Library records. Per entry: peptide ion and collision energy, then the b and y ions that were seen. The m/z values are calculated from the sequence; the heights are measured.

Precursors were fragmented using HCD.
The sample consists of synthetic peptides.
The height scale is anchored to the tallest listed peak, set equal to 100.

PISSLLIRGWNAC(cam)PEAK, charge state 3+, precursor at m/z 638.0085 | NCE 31
```
147.113,4 y1
211.144,14 b2
218.150,9 y2
298.176,4 b3
444.245,12 y4
604.276,2 y5
619.356,1 b11^2+
651.325,4 y11^2+
675.313,1 y6
707.867,7 y12^2+
764.409,6 y13^2+
789.356,1 y7
807.925,11 y14^2+
851.441,100 y15^2+
907.983,21 y16^2+
1032.457,2 y9
```

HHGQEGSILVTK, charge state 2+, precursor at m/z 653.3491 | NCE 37
```
147.113,53 y1
248.160,84 y2
275.125,100 b2
323.638,5 b6^2+
347.229,20 y3
367.154,14 b7^2+
423.696,8 b8^2+
460.205,8 b4
460.313,17 y4
584.820,23 y11^2+
589.248,9 b5
646.269,4 b6
660.429,4 y6
717.451,6 y7
733.301,29 b7
846.385,46 b8
959.469,48 b9
974.552,5 y9
1031.573,29 y10
1058.538,10 b10
1168.632,3 y11
```

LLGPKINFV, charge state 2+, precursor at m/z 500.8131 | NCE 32
```
118.086,39 y1
227.175,49 b2
265.155,22 y2
284.197,11 b3
492.282,3 y4
509.345,14 b5
620.377,5 y5
622.429,9 b6
717.429,19 y6
736.472,71 b7
774.451,100 y7
883.540,37 b8
887.535,21 y8
```

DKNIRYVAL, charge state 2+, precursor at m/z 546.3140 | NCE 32
```
132.102,30 y1
203.139,27 y2
244.129,14 b2
314.182,4 b5^2+
358.172,6 b3
395.714,8 b6^2+
445.248,12 b7^2+
471.256,3 b4
480.767,11 b8^2+
488.801,7 y8^2+
621.372,24 y5
627.357,7 b5
734.456,29 y6
790.421,10 b6
848.499,100 y7
889.489,25 b7
960.526,16 b8
```

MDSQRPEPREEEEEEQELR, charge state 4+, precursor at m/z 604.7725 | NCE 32
```
175.119,12 y1
247.075,7 b2
273.156,1 y4^2+
288.203,25 y2
417.246,16 y3
545.304,27 y4
618.266,1 b5
652.308,1 y15^3+
674.347,15 y5
678.304,4 b11^2+
694.994,3 y16^3+
715.319,1 b6
724.005,53 y17^3+
742.825,16 b12^2+
762.347,100 y18^3+
786.860,30 y12^2+
803.389,7 y6
807.347,30 b13^2+
844.362,4 b7
871.868,23 b14^2+
899.908,8 y14^2+
932.432,2 y7
936.389,8 b15^2+
1000.419,4 b16^2+
1061.475,1 y8
```